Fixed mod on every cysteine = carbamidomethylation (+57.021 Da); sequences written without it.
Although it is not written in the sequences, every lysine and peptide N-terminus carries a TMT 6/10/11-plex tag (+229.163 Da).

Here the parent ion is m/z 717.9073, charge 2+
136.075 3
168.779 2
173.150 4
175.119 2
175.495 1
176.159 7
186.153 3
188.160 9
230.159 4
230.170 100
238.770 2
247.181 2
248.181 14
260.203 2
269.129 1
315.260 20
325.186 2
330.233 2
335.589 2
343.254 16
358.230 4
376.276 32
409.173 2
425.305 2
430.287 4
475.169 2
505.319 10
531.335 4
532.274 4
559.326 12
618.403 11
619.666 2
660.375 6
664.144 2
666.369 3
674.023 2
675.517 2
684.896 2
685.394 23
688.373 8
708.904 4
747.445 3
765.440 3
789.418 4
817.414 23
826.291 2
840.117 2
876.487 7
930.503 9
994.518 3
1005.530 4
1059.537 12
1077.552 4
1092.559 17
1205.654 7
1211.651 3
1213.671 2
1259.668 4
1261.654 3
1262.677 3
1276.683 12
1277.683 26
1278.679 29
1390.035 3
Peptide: LSEEEIEK - 50% / LSEEELEK - 50%
Measured neutral mass: 1433.800 Da
Annotation for the leading candidate: tag ion at 230.170 | a1 at 315.260 | b1 at 343.254 | y1 at 376.276 | b2 at 430.287 | internal-SEEE at 475.169 | y2 at 505.319 | a3 at 531.335 | b3 at 559.326 | y3 at 618.403 | a4 at 660.375 | b4 at 688.373 | parent-H2O++ at 708.904 | y4 at 747.445 | a5 at 789.418 | b5 at 817.414 | y5 at 876.487 | b6 at 930.503 | y6 at 1005.530 | b7 at 1059.537 | y7 at 1092.559

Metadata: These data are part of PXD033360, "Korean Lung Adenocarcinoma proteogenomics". This sample is of Homo sapiens origin. Sample details: material: lung tissue; clinical group: never-smoker lung adenocarcinoma without EGFR or ALK alteration; extract: tryptic peptides, high-pH reversed-phase fraction, global proteome; fraction: 12. The digestion used trypsin. These are HCD spectra acquired on Q Exactive.